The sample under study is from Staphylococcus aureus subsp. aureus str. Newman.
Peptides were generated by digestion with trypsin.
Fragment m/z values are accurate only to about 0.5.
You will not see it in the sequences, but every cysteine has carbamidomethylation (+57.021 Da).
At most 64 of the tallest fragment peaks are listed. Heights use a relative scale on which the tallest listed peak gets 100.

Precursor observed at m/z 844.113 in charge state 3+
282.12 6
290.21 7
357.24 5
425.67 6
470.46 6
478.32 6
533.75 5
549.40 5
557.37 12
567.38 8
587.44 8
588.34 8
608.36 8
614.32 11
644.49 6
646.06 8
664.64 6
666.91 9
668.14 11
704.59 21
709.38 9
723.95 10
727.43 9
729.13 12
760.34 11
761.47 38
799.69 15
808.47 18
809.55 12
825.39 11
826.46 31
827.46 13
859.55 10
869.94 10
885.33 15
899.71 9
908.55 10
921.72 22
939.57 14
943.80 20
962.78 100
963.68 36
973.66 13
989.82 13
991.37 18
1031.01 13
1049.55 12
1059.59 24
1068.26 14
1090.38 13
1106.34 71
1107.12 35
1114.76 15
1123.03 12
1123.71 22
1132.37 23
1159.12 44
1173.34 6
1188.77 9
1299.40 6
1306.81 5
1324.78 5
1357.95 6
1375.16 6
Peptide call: NVAPLELALSSGATFVAQGFSSDIK(+8) - 90%
Mods: a heavy SILAC label on K25 | Elemental formula: C107[13C]6H180N26[15N]2O37 | Calculated mass: 2529.3206 Da | Protein match: Pyruvate ferredoxin oxidoreductase, beta subunit (porB, A0A0H3KCH0) | Position in protein: 151-175 | Taxon: Staphylococcus aureus | Observed mass: 2529.317 Da
Labelled peaks: 470.46 (y4), 557.37 (y5), 704.59 (y6), 761.47 (y7), 1059.59 (y10), 1123.71 (y22^2+), 1159.12 (y23^2+), 808.47 (b8), 921.72 (b9), 1324.78 (b14), 1031.01 (b21^2+), 1132.37 (b23^2+), 1114.76 (y22-H2O^2+), 478.32 (b5-NH3), 1306.81 (b14-H2O), 727.43 (b15-H2O^2+), 1188.77 (b24^2+ or y11-H2O)